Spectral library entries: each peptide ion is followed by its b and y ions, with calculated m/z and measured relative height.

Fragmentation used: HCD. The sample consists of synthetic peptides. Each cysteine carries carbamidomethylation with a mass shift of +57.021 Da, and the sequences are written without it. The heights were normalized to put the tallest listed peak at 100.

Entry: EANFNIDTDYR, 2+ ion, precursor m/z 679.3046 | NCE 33
338.182 <100>[y2] 896.411 <73>[y7] 669.284 <54>[y5] 175.119 <54>[y1] 782.368 <49>[y6] 554.257 <38>[y4] 1043.479 <33>[y8] 315.130 <23>[b3] 1157.522 <14>[y9] 201.087 <12>[b2]

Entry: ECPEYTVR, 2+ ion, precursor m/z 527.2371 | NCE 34
764.394 <100>[y6] 382.701 <26>[y6²⁺] 538.298 <25>[y4] 175.119 <18>[y1] 667.341 <13>[y5] 290.081 <9>[b2] 375.235 <7>[y3] 274.187 <2>[y2] 462.716 <2>[y7²⁺]

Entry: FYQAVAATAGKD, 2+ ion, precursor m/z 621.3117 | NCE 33
803.426 <100>[y9] 633.320 <90>[y7] 491.246 <71>[y5] 732.389 <62>[y8] 931.484 <58>[y10] 439.198 <50>[b3] 562.283 <49>[y6] 319.161 <43>[y3] 311.139 <42>[b2] 390.198 <40>[y4]
510.235 <29>[b4] 262.140 <23>[y2] 1094.548 <6>[y11] 680.340 <3>[b6] 923.462 <3>[b9] 134.045 <2>[y1]

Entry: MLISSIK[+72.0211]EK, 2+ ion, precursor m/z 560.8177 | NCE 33
763.420 <100>[y6] 876.504 <90>[y7] 245.132 <58>[b2] 476.271 <31>[y3] 676.388 <23>[y5] 989.588 <16>[y8] 147.113 <10>[y1] 589.356 <10>[y4] 358.216 <5>[b3] 276.155 <5>[y2]